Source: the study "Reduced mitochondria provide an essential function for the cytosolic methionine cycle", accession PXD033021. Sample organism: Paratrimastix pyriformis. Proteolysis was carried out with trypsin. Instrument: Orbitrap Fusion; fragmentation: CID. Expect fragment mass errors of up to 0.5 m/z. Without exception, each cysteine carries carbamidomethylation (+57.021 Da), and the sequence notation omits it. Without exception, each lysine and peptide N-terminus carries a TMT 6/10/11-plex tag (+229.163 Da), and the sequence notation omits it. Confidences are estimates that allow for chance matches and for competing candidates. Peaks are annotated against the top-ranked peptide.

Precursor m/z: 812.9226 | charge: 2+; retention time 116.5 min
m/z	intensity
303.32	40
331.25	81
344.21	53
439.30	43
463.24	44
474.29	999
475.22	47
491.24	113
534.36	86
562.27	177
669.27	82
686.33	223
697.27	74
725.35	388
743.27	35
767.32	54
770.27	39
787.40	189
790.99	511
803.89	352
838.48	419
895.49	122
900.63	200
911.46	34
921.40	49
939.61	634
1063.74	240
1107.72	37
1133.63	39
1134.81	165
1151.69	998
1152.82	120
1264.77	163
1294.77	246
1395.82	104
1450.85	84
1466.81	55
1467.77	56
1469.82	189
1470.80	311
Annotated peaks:
- 474.29: y3+ +LWR
- 686.33: y5+ +PD
- 787.40: y6+ +T
- 900.63: y7+ +L
- 1063.74: y8+ +Y
- 1134.81: y9+ +A
- 1294.77: y10+ +C
- 331.25: b1+ +T
- 491.24: b2+ +C
- 562.27: b3+ +A
- 725.35: b4+ +Y
- 838.48: b5+ +L
- 939.61: b6+ +T
- 1151.69: b8+ +PD
- 1264.77: b9+ +L
- 1450.85: b10+ +W
- 344.21: y2-NH3+
- 770.27: y6-NH3+
- 921.40: b6-H2O+
- 1133.63: b8-H2O+
- 303.32: a1+
- 463.24: a2+
- 534.36: a3+
- 697.27: a4+
- 911.46: a6+
- 803.89: p-H2O++
- 475.22: y3+ iso1
- 1152.82: b8+ iso1
ID: TCAYLTPDLWR (0.99)
Mods: only the fixed ones
Molecular formula: C71[13C]4H114N17[15N]O20S
Monoisotopic mass: 1623.8282 Da
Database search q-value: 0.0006
Organism: Paratrimastix pyriformis
Measured neutral mass: 1623.831 Da
Peptide ends: one end was not made by the enzyme
Order taken from the database: P7-D8